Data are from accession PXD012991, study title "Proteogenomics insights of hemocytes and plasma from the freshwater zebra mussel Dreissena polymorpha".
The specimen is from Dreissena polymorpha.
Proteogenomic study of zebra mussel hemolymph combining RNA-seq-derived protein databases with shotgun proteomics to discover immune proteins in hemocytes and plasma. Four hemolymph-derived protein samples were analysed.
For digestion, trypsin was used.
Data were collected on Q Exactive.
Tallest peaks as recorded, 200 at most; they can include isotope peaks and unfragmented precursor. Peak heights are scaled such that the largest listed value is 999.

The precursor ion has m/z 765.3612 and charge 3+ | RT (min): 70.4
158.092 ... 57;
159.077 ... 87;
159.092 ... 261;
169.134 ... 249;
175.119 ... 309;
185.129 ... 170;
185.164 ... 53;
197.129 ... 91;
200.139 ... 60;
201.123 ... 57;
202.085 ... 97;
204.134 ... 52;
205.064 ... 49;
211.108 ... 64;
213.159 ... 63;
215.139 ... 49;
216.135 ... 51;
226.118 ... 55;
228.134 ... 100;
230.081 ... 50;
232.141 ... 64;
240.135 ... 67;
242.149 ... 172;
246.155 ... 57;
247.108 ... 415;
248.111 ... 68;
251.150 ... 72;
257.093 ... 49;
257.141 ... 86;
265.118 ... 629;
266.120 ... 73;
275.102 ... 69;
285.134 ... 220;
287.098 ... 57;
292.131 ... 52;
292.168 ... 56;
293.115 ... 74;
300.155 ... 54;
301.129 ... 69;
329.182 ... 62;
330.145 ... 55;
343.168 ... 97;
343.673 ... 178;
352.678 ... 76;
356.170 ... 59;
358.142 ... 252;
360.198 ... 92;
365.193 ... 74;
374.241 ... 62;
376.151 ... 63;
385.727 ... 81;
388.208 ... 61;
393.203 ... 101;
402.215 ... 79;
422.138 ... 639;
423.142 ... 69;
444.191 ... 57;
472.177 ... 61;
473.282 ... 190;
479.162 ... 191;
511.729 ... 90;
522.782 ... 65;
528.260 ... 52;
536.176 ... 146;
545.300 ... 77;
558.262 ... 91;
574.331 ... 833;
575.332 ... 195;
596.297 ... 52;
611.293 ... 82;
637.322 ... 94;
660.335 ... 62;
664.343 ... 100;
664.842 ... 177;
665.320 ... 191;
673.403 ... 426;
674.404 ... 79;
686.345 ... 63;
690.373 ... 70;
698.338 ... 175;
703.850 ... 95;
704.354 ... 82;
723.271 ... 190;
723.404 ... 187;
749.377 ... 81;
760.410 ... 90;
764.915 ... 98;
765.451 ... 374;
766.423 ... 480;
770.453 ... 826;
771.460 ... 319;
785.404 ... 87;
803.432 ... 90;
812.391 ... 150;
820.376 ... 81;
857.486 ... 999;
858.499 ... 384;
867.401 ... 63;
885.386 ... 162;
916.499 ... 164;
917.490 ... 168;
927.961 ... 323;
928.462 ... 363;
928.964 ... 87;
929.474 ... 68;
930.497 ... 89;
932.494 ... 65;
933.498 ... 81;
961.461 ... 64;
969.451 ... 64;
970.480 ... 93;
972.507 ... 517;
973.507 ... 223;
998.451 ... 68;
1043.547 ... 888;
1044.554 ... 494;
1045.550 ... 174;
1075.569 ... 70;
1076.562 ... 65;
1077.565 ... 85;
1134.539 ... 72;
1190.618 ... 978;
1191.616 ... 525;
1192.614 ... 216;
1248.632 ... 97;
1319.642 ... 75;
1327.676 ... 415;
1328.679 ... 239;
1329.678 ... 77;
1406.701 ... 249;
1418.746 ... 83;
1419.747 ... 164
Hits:
- EYM(ox)GGWNLHFADSPVTINAR - 0.99
PTMs: oxidation on M3; Formula: C102H148N28O31S; Monoisotopic mass: 2293.0586 Da; Cleavages seen: 14 of 19; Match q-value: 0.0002; From protein: Piwi (DPMN_150059, A0A9D4J1P3); Location: 502-521; Species: Dreissena polymorpha; Order not shown by the fragments: E1-Y2, G4-L8
Assigned peaks:
y1-NH3 158.092
imm W 159.092
PV-CO internal 169.134
y1 175.119
PV internal 197.129
NL-CO internal 200.139
VT internal 201.123
M(ox)G internal 205.064
TI internal 215.139
NL internal 228.134
y2 246.155
LH internal 251.150
HF-CO internal 257.141
a2 265.118
a2 M+1 266.120
b2-H2O 275.102
HF internal 285.134
b2 293.115
WN internal 301.129
TIN internal 329.182
y3-NH3 343.168
HFA internal 356.170
y3 360.198
NLH internal 365.193
b3-CH4SO 376.151
y7(2+) 385.727
b3-H2O 422.138
b3-H2O M+1 423.142
y4 473.282
b4-H2O 479.162
b5-H2O 536.176
y5 574.331
y5 M+1 575.332
y12(2+) 664.343
y6 673.403
y6 M+1 674.404
y7 770.453
y7 M+1 771.460
y8 857.486
y17(2+) 927.961
y17(2+) M+1 928.462
y17(2+) M+2 928.964
y17(2+) M+3 929.474
y9 972.507
y9 M+1 973.507
y10 1043.547
y10 M+1 1044.554
y10 M+2 1045.550
y11 1190.618
y11 M+1 1191.616
y11 M+2 1192.614
y12 1327.676
y12 M+1 1328.679
y12 M+2 1329.678